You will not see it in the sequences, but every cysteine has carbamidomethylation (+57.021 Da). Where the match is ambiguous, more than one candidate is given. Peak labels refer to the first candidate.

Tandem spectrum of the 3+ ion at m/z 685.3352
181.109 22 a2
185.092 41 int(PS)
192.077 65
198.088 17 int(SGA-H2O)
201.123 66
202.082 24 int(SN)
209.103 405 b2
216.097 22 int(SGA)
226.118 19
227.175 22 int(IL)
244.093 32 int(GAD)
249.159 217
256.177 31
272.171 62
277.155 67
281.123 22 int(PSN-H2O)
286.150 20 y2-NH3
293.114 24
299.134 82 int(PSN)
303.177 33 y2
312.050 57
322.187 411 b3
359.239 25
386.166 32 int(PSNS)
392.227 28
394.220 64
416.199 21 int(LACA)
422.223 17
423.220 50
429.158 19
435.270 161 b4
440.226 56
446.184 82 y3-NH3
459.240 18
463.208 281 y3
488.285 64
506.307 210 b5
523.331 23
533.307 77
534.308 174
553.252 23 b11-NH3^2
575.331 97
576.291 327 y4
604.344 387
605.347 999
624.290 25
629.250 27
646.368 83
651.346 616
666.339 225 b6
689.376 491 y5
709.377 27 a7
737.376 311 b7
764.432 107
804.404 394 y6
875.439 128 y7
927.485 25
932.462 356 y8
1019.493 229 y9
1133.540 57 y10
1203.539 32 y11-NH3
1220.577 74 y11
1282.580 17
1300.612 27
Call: AHILACAPSNSGADLLCQR
Posterior probability: 99%
Mods: only the fixed ones | Molecular formula: C84H140N28O28S2 | Bonds covered: 16 of 18 | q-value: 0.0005 | Source protein: Helicase MOV-10 (MOV10, Q9HCE1) | Observed mass: 2052.984 Da

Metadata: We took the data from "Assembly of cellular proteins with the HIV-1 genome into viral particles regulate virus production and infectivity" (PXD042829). Species of origin: Homo sapiens. Sample conditions: strain: SupT1; material: virion RNA interactome capture eluate (oligo(dT) capture of purified viral particles). Protease for the digest: trypsin. For these measurements the instrument was Q Exactive. Note that fragments of known charge are reported as if singly charged.